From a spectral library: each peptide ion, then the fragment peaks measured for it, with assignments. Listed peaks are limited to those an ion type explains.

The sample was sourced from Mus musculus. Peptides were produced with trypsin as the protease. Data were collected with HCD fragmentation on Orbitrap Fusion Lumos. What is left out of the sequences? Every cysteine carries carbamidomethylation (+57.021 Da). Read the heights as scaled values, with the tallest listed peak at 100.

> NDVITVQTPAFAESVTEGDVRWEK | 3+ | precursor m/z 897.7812
* 329.146/100 b3
* 911.448/57 y16++ isotope
* 230.077/55 b2
* 1126.058/47 y20++ isotope
* 910.946/37 y16++
* 961.470/28 y17++
* 1016.989/28 y18-NH3++
* 1182.601/26 y21++ isotope
* 1026.001/24 y18++ isotope
* 1125.557/23 y20++
* 1075.536/18 y19++ isotope
* 717.407/16 y5
* 1119.546/14 y9
* 1025.502/14 y18++
* 301.151/13 a3
* 889.455/12 y7
* 1182.102/11 y21++
* 525.271/11 b5-H2O
* 1075.033/10 y19++
* 442.232/8 b4
* 329.183/7 internal-TVQ
* 1305.646/7 y11
* 1117.053/7 y20-NH3++
* 202.082/7 a2
* 543.284/7 b5
* 1820.882/7 y16
* 1016.492/6 y18-H2O++
* 1434.686/6 y12
* 618.333/6 y4
* 1506.718/6 y13 isotope
* 826.898/6 y14++
* 311.137/5 b3-H2O
* 201.124/5 internal-TV
* 173.129/5 internal-TV-CO
* 215.139/5 internal-IT
* 516.247/5 internal-PAFAE
* 1505.727/4 y13
* 230.115/4 internal-QT
* 624.339/4 b6-H2O
* 212.103/4 internal-QT-H2O
* 228.135/4 internal-VQ
* 952.962/4 y17-NH3++
* 147.113/4 y1
Conf.: confident

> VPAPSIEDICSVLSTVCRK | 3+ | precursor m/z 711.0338
* 932.469/100 y16++
* 621.981/59 y16+++
* 944.520/56 y8-H2O
* 750.395/48 y6
* 863.477/42 y7
* 967.992/42 y17++
* 197.128/29 b2
* 883.945/26 y15++
* 809.405/25 b8
* 268.165/21 b3
* 1016.508/20 y18++
* 840.430/20 y14++
* 169.096/19 internal-PA
* 1049.584/18 y9
* 783.889/16 y13++
* 129.101/16 y1-H2O
* 962.543/15 y8
* 1151.539/15 b11-H2O
* 147.112/15 y1
* 169.134/14 a2
* 185.164/14 internal-VL-CO
* 432.242/14 y7++
* 213.159/13 internal-VL
* 141.102/13 internal-PA-CO
* 663.373/13 y5
* 1209.605/12 y10
* 923.480/12 y16-H2O++
* 201.122/11 internal-SI
* 562.311/10 y4
* 375.701/10 y6++
Conf.: confident